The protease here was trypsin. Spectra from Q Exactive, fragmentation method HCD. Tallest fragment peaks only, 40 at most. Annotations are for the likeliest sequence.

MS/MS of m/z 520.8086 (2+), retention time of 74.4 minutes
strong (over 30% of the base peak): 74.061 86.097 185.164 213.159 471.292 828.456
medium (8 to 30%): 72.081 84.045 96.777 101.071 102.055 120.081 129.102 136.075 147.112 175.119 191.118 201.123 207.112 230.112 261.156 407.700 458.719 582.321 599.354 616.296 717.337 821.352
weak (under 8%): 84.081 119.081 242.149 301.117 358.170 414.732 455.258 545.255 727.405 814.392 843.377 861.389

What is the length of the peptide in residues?
Peptide length = 10 residues.

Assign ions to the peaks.
147.112 = y1+ | 261.156 = y3+ | 471.292 = y5+ | 599.354 = y6+ | 727.405 = y7+ | 828.456 = y8+ | 414.732 = y8++ | 213.159 = b2+ | 129.102 = y1-H2O+ | 582.321 = y6-NH3+ | 455.258 = y9-H2O++ | 185.164 = a2+ | 201.123 = internal VT | 230.112 = internal TQ | 358.170 = internal TQQ | 72.081 = imm. V | 74.061 = imm. T | 84.045 = imm. Q-NH3 | 84.081 = imm. K-NH3 | 86.097 = imm. L/I | 101.071 = imm. Q

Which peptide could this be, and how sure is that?
LVTQQPLGGK, probability 99%

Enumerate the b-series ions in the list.
b2.

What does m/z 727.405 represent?
Peak m/z 727.405 -> y7+: the last 7 residues (QQPLGGK), charge 1+.

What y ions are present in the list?
y1, y3, y5, y6, y7 and y8.

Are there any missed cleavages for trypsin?
Zero missed sites.